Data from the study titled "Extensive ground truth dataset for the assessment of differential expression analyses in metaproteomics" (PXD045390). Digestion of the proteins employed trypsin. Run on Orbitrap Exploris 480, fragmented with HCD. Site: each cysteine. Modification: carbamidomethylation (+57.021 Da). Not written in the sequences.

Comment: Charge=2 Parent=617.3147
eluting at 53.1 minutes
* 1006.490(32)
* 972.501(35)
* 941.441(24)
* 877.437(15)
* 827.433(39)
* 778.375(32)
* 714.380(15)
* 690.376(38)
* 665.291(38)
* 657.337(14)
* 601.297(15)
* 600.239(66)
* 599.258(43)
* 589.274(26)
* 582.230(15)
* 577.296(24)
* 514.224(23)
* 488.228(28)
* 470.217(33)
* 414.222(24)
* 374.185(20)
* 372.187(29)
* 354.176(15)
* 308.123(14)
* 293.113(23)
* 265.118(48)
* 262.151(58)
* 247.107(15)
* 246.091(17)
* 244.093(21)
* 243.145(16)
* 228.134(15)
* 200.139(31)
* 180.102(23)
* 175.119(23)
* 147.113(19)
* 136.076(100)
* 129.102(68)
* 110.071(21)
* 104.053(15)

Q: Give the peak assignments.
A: y1+ (175.119); y2+ (262.151); y5+ (577.296); y6+ (690.376); y7+ (827.433); y7++ (414.222); b3+ (308.123); b6+ (657.337); imm H (110.071); imm Y (136.076)

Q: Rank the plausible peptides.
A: GYSVHLVTDSR (prob. 0.99)

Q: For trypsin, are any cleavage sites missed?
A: Zero.

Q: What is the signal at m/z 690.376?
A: Ion: y6+. m/z: 690.376. Corresponds to the last 6 residues (LVTDSR), charge 1+.